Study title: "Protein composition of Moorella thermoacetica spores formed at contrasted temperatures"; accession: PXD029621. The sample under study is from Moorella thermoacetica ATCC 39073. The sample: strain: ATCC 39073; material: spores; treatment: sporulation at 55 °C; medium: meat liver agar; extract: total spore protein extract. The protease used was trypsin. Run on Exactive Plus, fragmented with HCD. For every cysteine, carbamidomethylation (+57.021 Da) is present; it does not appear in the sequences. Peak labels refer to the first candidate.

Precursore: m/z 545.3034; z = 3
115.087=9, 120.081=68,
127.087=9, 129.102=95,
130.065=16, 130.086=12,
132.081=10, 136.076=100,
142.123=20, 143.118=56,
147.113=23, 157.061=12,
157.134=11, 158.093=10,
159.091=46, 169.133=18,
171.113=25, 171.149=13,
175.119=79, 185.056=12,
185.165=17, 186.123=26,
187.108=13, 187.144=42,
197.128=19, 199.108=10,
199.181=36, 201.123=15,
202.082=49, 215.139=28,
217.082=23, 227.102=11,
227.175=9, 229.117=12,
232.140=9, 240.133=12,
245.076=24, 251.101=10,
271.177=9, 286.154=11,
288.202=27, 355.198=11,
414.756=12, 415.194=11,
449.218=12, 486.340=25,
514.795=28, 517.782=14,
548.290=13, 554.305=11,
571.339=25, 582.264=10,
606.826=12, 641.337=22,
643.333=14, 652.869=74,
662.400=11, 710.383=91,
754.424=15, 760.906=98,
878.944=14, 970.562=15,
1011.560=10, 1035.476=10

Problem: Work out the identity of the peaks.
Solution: 136.076 immonium Y, 158.093 y1-NH3, 175.119 y1, 187.144 a2, 197.128 b2-H2O, 215.139 b2, 217.082 internal TD, 271.177 y2-NH3, 288.202 y2, 414.756 y7²⁺, 486.340 y4, 514.795 y9²⁺, 571.339 y10²⁺, 652.869 y11²⁺, 710.383 y12²⁺, 760.906 y13²⁺, 1011.560 y9-NH3

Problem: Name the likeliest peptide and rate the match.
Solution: ITDYLAERADVVIR
Confidence: 0.99
Not ruled out: -

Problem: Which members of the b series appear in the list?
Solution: b2.

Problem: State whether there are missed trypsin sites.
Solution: 1 in total, after R8.